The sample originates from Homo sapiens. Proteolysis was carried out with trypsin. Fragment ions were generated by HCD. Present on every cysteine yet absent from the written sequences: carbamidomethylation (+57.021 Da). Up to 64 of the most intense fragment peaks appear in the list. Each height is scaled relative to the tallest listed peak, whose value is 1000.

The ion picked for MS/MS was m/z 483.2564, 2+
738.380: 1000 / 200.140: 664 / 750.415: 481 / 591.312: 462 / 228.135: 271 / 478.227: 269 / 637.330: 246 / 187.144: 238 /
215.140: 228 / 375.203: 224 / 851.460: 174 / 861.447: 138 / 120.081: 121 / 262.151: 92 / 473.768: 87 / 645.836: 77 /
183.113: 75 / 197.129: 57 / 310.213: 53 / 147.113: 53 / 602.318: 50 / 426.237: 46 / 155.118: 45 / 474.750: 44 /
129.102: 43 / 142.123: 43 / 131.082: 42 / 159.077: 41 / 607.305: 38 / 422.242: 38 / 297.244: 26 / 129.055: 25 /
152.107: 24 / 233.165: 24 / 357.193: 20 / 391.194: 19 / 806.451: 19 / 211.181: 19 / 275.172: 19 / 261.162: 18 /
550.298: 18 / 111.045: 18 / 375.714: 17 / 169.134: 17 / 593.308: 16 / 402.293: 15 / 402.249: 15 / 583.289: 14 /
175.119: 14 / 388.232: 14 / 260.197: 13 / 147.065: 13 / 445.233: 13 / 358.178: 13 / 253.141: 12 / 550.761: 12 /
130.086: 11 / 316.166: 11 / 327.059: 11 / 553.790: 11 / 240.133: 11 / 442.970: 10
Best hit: NLFISESR
Probability: 99%
Modifications: none
Monoisotopic mass: 964.4978 Da
Intensity explained: 58%
From protein: Protocadherin alpha-3 (PCDHA3, Q9Y5H8)
Location: 139-146
Protein's organism: Homo sapiens
Precursor neutral mass: 964.498 Da
Stretches of unproven order: none
Assignments: 738.380 (y6); 200.140 (a2); 591.312 (y5); 228.135 (b2); 478.227 (y4); 375.203 (b3); 851.460 (y7); 120.081 (Imm-F); 262.151 (y2); 426.237 (y7++); 233.165 (internal LF-CO); 357.193 (b3-H2O); 391.194 (y3); 261.162 (internal LF); 175.119 (y1); 358.178 (b3-NH3)